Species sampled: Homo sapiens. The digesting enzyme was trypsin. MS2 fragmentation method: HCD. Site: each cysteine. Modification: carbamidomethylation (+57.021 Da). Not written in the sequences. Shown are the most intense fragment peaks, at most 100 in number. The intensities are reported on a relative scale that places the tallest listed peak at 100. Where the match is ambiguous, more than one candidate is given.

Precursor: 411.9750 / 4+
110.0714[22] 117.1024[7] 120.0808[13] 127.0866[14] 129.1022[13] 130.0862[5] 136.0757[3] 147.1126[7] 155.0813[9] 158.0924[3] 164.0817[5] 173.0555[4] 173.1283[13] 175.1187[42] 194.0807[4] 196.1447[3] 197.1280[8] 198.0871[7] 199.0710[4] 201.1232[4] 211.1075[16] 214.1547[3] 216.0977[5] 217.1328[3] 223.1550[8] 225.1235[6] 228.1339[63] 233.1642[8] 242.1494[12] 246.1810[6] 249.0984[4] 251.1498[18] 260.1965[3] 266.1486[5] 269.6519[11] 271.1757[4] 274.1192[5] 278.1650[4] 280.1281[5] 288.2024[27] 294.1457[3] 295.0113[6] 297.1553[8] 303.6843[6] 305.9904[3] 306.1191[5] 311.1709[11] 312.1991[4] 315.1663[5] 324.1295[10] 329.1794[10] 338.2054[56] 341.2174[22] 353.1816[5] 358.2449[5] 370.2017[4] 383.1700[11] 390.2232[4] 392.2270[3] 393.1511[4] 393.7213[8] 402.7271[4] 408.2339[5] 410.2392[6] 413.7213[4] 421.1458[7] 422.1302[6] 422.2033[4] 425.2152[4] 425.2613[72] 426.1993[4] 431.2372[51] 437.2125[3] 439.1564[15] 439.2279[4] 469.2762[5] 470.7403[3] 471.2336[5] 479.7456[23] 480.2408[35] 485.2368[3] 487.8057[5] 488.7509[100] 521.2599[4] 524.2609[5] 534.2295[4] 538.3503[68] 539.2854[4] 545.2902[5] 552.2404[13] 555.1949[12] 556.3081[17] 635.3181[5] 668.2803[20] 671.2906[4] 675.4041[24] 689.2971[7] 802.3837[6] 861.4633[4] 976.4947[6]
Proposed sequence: VQIQSLN[Deamidated]GEHLHIR (near certain, 99%)
Chemical formula: C71H117N23O22; Calculated monoisotopic mass: 1643.8744 Da; Organism: Homo sapiens; Measured neutral mass: 1643.871 Da; Stretches of unproven order: V1-Q2
Explained peaks: imm(H) (110.0714), y1-NH3 (158.0924), int(N[Deamidated]G) (173.0555), int(SL-CO) (173.1283), y1 (175.1187), int(QS-H2O) (198.0871), int(SL) (201.1232), b2-NH3 (211.1075), int(QI-CO) (214.1547), int(QS) (216.0977), int(HL-CO) (223.1550), b2 (228.1339), int(QI) (242.1494), int(HL) (251.1498), y2-NH3 (271.1757), y2 (288.2024), int(GEH-H2O) (306.1191), int(IQS-H2O) (311.1709), int(GEH) (324.1295), int(IQS) (329.1794), y5++ (338.2054), b3 (341.2174), y6-H2O++ (393.7213), y6++ (402.7271), y3-NH3 (408.2339), y3 (425.2613), y7++ (431.2372), int(GEHL) (437.2125), int(N[Deamidated]GEH) (439.1564), b4 (469.2762), y8-H2O++ (479.7456), y8-NH3++ (480.2408), y8++ (488.7509), y4 (538.3503), b5-NH3 (539.2854), y9++ (545.2902), b5 (556.3081), y5 (675.4041), y7 (861.4633), y8 (976.4947)